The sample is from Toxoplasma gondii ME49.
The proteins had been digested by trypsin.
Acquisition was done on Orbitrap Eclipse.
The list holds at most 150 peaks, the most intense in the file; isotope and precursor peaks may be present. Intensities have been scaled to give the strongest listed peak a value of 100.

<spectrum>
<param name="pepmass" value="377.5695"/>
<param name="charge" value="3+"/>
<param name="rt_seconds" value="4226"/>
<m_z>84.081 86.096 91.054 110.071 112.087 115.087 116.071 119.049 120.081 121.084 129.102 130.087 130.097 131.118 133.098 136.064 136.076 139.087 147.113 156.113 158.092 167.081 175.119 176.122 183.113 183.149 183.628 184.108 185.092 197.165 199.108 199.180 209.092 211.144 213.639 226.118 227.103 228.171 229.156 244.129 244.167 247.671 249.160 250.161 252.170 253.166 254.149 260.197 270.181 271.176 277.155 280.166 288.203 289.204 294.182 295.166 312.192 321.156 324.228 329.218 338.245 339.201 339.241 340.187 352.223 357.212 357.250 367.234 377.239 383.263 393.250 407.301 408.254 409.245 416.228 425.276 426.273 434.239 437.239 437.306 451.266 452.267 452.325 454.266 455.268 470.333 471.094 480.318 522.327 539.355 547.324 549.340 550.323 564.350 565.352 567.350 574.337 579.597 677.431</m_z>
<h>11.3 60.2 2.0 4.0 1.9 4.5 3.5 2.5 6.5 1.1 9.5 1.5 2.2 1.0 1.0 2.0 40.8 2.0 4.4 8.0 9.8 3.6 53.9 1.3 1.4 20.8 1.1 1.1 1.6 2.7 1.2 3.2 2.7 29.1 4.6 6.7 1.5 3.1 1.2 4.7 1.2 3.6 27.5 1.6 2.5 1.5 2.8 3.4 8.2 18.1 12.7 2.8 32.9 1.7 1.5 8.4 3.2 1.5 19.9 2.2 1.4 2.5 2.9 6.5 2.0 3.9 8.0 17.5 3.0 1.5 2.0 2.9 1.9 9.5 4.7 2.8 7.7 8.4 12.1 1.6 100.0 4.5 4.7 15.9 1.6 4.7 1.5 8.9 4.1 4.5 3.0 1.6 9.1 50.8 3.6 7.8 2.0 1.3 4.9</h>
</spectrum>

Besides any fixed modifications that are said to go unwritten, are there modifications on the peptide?
None.

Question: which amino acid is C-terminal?
R = arginine.

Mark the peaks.
175.119 (y1 +R), 288.203 (y2 +L), 451.266 (y3 +Y), 564.350 (y4 +L), 677.431 (y5 +L), 244.129 (b2 +DK), 454.266 (b4 +PL), 567.350 (b5 +L), 158.092 (y1-NH3), 271.176 (y2-NH3), 434.239 (y3-NH3), 547.324 (y4-NH3), 226.118 (b2-H2O), 227.103 (b2-NH3), 437.239 (b4-NH3), 549.340 (b5-H2O), 550.323 (b5-NH3), 426.273 (a4), 539.355 (a5), 183.149 (internal-PL-CO), 211.144 (internal-PL), 249.160 (internal-LY-CO), 277.155 (internal-LY), 324.228 (internal-PLL), 339.241 (internal-KPL), 452.325 (internal-KPLL), 84.081 (imm K-NH3), 86.096 (imm L/I), 112.087 (imm R-NH3), 136.076 (imm Y), 176.122 (y1 13C), 250.161 (internal-LY-CO 13C), 289.204 (y2 13C), 452.267 (y3 13C), 455.268 (b4 13C), 565.352 (y4 13C)

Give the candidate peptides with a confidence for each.
DKPLLLYLR [very likely, 95%]